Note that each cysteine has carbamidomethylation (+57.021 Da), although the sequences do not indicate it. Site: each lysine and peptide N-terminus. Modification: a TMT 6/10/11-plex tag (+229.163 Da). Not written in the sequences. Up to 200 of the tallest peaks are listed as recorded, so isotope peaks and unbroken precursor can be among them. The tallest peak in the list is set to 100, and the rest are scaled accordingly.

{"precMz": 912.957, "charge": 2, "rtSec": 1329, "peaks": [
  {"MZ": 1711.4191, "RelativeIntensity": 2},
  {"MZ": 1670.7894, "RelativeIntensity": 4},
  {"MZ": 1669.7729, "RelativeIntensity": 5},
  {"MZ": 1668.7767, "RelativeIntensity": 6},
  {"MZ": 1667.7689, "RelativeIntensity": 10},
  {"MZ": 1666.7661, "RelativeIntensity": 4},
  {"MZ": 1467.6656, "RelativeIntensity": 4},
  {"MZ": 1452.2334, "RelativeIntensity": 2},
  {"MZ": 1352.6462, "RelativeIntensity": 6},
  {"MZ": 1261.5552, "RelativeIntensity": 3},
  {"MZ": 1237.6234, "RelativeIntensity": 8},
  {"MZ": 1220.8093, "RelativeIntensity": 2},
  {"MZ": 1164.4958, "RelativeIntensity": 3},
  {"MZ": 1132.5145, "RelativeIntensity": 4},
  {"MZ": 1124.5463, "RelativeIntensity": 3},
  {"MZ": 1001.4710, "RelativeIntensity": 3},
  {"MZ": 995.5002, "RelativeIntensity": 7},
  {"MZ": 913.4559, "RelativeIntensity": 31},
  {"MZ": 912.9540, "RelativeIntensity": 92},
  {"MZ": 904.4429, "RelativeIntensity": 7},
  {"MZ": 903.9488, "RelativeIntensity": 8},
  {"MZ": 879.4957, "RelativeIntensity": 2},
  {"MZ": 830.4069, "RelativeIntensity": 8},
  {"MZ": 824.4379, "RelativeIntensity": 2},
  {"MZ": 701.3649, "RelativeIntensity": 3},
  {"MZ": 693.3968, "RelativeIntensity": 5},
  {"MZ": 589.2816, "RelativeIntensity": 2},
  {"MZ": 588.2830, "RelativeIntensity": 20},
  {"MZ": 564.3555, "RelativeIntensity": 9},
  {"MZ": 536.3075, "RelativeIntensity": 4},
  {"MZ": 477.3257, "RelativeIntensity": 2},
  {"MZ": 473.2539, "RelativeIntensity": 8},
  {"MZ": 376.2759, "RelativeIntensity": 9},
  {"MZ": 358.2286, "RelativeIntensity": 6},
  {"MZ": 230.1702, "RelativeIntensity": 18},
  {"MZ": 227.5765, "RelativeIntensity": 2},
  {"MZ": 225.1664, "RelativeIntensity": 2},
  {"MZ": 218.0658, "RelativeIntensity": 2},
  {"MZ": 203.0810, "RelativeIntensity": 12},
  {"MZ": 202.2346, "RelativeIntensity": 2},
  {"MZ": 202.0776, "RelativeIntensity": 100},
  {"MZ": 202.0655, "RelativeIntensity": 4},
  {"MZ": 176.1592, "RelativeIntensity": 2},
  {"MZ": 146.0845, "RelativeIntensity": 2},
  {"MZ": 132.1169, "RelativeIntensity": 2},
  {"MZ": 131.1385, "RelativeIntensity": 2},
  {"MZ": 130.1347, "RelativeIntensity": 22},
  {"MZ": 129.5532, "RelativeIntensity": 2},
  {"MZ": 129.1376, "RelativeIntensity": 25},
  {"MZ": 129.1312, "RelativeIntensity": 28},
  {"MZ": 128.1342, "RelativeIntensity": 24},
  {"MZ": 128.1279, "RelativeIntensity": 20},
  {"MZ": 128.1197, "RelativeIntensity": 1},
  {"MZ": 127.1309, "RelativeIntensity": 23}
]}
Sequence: QN[Deamidated]DLEGNMESTK - near certain, 99%
Modifications: deamidation on N2
Formula: C69[13C]8H127N17[15N]2O29S
Share of listed intensity explained: 70%
Bond coverage: 10 of 11
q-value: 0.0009
Source protein: DUF2723 domain-containing protein (EU348_11280, A0A411DN68)
Measured neutral mass: 1823.899 Da
Order taken from the database: G6-N7
Matched peaks:
127.13 reporter ion
128.13 reporter ion
128.13 reporter ion
129.13 reporter ion
129.14 reporter ion
130.13 reporter ion
131.14 reporter ion
230.17 tag ion
358.23 b1
376.28 y1
473.25 b2
477.33 y2
564.36 y3
588.28 b3
589.28 b3 13C
693.40 y4
701.36 b4
824.44 y5
830.41 b5
903.95 parent-H2O(2+)
904.44 parent-H2O(2+) 13C
912.95 parent(2+)
913.46 parent(2+) 13C
995.50 y7
1001.47 b7
1124.55 y8
1132.51 b8
1237.62 y9
1261.56 b9
1352.65 y10
1467.67 y11

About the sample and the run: The sample was taken from Chryseobacterium sp. P567. Cells lysed in 8 M urea/1% SDS with sonication, BCA quantified, reduced, alkylated, digested; peptides TMT-labelled, pooled, fractionated by high-pH C18 UPLC; fractions analysed on Orbitrap Exploris 480. The sample: strain: WX1; material: cells; time: 24 h; medium: doxycycline degradation medium. Protease for the digest: trypsin. Acquisition: HCD on Orbitrap Exploris 480.